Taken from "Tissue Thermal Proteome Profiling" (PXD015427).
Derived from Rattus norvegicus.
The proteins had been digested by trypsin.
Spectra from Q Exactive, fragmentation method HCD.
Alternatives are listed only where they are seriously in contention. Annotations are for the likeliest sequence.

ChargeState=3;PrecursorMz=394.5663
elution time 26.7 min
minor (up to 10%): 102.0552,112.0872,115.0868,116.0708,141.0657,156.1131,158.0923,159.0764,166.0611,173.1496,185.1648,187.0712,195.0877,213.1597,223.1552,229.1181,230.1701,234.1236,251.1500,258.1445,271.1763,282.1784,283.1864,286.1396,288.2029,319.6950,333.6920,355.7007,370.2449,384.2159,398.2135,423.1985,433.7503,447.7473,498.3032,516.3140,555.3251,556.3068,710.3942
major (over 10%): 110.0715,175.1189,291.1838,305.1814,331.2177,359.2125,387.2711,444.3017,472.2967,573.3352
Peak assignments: {"175.1189": "y(1)+", "288.2029": "y(2)+", "387.2711": "y(3)+", "516.3140": "y(4)+", "573.3352": "y(5)+", "710.3942": "y(6)+", "355.7007": "y(6)++", "359.2125": "b(1)+", "472.2967": "b(2)+", "305.1814": "b(3)++", "333.6920": "b(4)++", "398.2135": "b(5)++", "447.7473": "b(6)++", "158.0923": "y(1)-NH3+", "271.1763": "y(2)-NH3+", "370.2449": "y(3)-NH3+", "498.3032": "y(4)-H2O+", "555.3251": "y(5)-H2O+", "556.3068": "y(5)-NH3+", "331.2177": "a(1)+", "444.3017": "a(2)+", "159.0764": "internal GE-CO", "185.1648": "internal VI-CO", "187.0712": "internal GE", "195.0877": "internal HG", "213.1597": "internal VI", "223.1552": "internal LH-CO", "229.1181": "internal EV", "251.1500": "internal LH", "286.1396": "internal GEV", "423.1985": "internal HGEV", "102.0552": "imm. E", "110.0715": "imm. H", "112.0872": "imm. R-NH3", "230.1701": "tag ion"}
Rank 1: [+229.1629]-ELHGEVIR - 0.99
Mods: a TMT 6/10/11-plex tag on the N-terminus
Mass error: +0.3 ppm
Bonds covered: 7 of 7
Protein: Phosphatidylinositol 3,4,5-trisphosphate 5-phosphatase 1 (Inpp5d, P97573)
Protein positions: 221-228
Neutral mass: 1180.677 Da